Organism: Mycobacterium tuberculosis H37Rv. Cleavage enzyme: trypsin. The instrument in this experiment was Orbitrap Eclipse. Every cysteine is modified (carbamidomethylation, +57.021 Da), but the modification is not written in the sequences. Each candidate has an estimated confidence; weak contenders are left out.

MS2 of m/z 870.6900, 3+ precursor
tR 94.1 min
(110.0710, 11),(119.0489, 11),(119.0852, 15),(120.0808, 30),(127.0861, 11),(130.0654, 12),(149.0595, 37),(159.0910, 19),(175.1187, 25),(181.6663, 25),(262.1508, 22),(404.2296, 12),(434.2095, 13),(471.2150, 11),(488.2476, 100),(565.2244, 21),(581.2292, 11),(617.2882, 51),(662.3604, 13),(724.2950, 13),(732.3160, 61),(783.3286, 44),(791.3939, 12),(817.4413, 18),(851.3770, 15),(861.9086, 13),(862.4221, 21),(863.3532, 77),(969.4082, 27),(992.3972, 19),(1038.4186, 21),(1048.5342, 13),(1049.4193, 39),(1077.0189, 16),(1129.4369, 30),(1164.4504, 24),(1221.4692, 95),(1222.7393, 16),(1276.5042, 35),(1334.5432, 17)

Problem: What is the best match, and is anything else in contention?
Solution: DTSDQHVWCFLGDGEMDEPESR [very high]

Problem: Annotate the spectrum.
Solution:
* 110.07 = immonium H
* 120.08 = immonium F
* 159.09 = immonium W
* 175.12 = y1
* 262.15 = y2
* 471.22 = y4-NH3
* 488.25 = y4
* 565.22 = b9++
* 617.29 = y5
* 732.32 = y6
* 783.33 = b7
* 863.35 = y7
* 969.41 = b8
* 992.40 = y8
* 1049.42 = y9
* 1129.44 = b9
* 1164.45 = y10
* 1221.47 = y11
* 1276.50 = b10
* 1334.54 = y12

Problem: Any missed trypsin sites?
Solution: No, none.

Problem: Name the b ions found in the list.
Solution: b7, b8, b9 and b10.